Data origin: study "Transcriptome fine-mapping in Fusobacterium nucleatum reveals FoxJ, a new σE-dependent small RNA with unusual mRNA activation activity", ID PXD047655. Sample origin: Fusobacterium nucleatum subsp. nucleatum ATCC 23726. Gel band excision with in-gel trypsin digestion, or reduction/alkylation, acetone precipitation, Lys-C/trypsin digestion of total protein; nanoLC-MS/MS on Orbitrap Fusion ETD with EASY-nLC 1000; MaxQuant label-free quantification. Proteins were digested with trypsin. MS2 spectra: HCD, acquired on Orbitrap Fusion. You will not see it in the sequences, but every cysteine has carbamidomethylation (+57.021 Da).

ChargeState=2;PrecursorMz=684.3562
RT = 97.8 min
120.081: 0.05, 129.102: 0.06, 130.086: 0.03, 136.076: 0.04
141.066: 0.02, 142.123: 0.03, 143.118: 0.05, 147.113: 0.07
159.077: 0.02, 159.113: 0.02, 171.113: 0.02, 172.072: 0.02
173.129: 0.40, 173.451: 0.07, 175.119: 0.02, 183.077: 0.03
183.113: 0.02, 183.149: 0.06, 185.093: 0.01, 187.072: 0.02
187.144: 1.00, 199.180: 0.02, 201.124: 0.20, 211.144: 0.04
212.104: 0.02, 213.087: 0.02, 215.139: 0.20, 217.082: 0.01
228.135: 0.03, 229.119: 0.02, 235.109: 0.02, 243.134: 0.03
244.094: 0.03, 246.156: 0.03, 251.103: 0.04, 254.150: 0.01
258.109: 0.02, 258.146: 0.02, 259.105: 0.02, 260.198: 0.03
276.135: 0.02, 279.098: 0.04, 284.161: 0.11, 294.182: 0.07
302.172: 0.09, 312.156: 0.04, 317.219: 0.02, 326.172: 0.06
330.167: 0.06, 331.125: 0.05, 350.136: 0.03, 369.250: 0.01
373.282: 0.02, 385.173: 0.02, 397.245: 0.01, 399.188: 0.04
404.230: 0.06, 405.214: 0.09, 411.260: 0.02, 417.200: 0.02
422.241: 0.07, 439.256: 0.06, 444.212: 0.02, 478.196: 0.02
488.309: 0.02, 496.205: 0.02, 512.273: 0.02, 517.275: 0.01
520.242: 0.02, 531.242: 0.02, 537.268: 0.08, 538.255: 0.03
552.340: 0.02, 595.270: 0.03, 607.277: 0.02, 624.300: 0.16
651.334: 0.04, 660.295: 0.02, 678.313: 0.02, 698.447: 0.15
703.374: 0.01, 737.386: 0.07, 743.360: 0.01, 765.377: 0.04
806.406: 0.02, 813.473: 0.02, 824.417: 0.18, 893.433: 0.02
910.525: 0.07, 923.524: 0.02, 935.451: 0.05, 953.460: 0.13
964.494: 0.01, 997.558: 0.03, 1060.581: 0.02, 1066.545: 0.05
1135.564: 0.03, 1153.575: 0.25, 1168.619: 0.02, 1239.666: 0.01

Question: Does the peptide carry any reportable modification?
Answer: Modifications to report: none.

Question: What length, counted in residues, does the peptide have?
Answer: The peptide has 12 residues.

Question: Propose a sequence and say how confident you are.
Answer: TISLESLSDQFK (0.99)

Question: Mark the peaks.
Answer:
147.113	y1
294.182	y2
422.241	y3
537.268	y4
624.300	y5
737.386	y6
824.417	y7
953.460	y8
1066.545	y9
1153.575	y10
215.139	b2
302.172	b3
129.102	y1-18
130.086	y1-17
404.230	y3-18
405.214	y3-17
520.242	y4-17
607.277	y5-17
806.406	y7-18
935.451	y8-18
1135.564	y10-18
284.161	b3-18
397.245	b4-18
187.144	a2
217.082	int. ES
243.134	int. LE
244.094	int. DQ
276.135	int. QF
312.156	int. SLE-18
330.167	int. SLE
331.125	int. SDQ
417.200	int. SLES
444.212	int. LSDQ
478.196	int. SDQF
120.081	imm. F
Apparently also in the isolation window: SLGNSPDPLDLIK [z=2] - b2 201.124, b3 258.146, y2 260.198, y3 373.282, y4 488.309, y6 698.447, y7 813.473, y8 910.525, y9 997.558, y11 1168.619